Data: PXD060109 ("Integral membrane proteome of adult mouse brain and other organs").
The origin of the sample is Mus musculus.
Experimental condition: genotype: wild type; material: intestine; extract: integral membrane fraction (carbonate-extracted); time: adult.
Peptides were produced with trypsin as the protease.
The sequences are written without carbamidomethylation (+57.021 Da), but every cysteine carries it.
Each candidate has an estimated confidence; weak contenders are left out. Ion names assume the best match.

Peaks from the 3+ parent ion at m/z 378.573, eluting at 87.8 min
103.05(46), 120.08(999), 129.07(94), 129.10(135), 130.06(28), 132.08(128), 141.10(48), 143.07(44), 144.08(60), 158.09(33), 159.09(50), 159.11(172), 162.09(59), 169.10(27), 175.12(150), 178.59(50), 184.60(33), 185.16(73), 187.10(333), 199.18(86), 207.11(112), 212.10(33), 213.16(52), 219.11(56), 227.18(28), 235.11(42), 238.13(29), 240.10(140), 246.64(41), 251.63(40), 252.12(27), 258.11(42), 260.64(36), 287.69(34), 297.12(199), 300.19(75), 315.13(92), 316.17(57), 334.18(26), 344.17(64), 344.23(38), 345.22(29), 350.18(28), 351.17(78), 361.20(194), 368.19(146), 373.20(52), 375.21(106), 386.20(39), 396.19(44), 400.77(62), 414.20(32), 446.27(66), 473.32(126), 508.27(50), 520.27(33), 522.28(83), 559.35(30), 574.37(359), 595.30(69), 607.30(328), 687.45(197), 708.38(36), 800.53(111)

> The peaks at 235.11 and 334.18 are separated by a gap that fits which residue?
Spacing 99.07 -> valine (V), residue mass 99.07.

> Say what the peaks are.
473.32: y4
574.37: y5
287.69: y5 2+
687.45: y6
344.23: y6 2+
800.53: y7
400.77: y7 2+
235.11: b2
334.18: b3
129.10: y1-H2O
316.17: b3-H2O
207.11: a2
300.19: internal SVL
120.08: imm F

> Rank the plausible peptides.
FSVLITGLRK
Estimated confidence: very high

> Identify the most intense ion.
Assignment for m/z 120.08: imm F, i.e. the immonium ion of phenylalanine.

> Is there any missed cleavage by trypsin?
1 found, after R9.

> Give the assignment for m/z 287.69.
m/z 287.69 represents y5 2+, namely the last 5 residues (TGLRK), charge 2+.